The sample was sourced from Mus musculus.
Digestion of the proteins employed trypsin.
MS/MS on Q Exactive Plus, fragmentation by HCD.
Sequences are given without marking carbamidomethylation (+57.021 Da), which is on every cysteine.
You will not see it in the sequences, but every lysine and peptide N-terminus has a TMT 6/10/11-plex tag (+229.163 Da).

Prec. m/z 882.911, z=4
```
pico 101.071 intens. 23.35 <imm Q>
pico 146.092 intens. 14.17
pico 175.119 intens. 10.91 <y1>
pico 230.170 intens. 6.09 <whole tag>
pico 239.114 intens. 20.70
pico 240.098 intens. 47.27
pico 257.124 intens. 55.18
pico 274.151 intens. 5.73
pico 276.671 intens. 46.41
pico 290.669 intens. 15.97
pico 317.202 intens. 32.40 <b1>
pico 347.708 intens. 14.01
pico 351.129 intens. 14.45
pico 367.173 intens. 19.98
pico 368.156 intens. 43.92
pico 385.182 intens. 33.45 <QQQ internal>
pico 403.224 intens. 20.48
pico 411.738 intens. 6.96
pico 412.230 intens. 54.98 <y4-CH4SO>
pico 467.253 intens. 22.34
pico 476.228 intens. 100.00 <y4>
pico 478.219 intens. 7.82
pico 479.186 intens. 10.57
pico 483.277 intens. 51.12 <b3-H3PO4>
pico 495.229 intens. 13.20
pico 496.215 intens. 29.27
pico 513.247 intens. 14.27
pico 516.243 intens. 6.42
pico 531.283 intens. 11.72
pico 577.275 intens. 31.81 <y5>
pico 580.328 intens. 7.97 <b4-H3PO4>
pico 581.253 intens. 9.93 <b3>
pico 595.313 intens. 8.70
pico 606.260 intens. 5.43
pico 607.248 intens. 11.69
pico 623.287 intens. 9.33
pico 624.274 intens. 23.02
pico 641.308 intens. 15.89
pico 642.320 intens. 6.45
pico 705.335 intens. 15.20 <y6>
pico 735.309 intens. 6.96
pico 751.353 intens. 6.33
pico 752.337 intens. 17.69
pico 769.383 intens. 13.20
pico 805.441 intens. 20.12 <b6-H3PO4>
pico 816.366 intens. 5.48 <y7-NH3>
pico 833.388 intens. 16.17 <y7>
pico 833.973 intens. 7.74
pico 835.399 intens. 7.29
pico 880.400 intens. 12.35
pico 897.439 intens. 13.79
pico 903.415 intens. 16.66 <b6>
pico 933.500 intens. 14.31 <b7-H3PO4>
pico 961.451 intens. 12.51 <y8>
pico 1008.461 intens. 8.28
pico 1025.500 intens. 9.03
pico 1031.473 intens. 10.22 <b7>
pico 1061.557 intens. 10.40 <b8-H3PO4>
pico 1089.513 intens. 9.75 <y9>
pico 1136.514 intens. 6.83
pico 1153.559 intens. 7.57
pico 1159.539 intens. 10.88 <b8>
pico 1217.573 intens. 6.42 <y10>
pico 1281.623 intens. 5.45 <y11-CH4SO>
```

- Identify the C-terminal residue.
  R, arginine.

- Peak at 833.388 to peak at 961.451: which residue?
  A gap of 128.063 fits glutamine (Q), residue mass 128.059.

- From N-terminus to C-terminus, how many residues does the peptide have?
  Length: 27 residues.

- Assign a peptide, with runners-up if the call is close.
  - SPS(ph)PPQQQQQQQQQQQQQQQQQTPGM(ox)R (prob. 98%)